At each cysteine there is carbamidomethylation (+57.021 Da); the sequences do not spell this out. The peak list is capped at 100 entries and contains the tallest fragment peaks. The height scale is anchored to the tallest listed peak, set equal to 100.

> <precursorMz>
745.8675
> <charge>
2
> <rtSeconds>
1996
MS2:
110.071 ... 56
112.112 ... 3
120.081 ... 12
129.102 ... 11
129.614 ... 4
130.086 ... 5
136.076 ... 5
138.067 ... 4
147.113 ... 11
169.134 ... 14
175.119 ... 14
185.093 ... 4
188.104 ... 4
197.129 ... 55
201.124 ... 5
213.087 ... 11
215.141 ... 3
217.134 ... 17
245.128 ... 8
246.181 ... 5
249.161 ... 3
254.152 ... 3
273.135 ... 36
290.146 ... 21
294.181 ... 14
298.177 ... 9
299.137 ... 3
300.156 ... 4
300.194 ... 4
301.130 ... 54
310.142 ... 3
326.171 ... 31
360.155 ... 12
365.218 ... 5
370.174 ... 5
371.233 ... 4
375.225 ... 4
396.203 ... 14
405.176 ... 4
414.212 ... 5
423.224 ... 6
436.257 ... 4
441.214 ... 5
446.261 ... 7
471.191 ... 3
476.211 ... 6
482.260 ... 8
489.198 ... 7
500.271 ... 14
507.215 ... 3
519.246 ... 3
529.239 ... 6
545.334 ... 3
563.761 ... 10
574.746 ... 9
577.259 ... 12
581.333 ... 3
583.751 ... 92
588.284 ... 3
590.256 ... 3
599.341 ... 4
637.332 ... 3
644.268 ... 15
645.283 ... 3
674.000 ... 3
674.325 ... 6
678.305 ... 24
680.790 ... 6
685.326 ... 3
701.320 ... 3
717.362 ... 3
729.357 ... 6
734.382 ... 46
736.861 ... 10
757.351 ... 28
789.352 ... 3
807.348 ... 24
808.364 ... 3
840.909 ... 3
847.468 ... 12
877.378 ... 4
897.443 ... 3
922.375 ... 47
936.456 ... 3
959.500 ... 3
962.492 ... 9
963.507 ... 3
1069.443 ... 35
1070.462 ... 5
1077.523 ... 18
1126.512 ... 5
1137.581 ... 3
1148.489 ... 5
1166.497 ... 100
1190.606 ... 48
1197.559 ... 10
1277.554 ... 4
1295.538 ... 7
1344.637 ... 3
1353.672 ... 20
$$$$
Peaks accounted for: 147.113 [y1], 294.181 [y2], 365.218 [y3], 436.257 [y4], 637.332 [y6], 734.382 [y7], 847.468 [y8], 962.492 [y9], 1077.523 [y10], 1190.606 [y11], 1353.672 [y12], 301.130 [b2], 414.212 [b3], 529.239 [b4], 644.268 [b5], 757.351 [b6], 1126.512 [b10], 563.761 [b10++], 1197.559 [b11], 1344.637 [b12], 129.102 [y1-H2O], 130.086 [y1-NH3], 717.362 [y7-NH3], 396.203 [b3-H2O], 370.174 [b6-H2O++], 273.135 [a2], 729.357 [a6], 736.861 [precursor-H2O++], 298.177 [internal IPS], 299.137 [internal PSN], 326.171 [internal DIP], 110.071 [immonium H], 120.081 [immonium F], 136.076 [immonium Y]
ID: HYLDDIPSNAAFK, probability 99%
Modified residues: none; Precursor mass error: +0.2 ppm; Backbone bonds with an ion: 11 of 12; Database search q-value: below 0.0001; Precursor neutral mass: 1489.720 Da

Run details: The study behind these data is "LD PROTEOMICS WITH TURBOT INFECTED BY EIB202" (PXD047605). Source organism: Scophthalmus maximus. Recorded for this sample: material: liver lipid droplets; time: 48 hours post-injection; treatment: PBS injection (control). Proteolysis was carried out with trypsin. How were the spectra acquired? On Q Exactive HF, using HCD.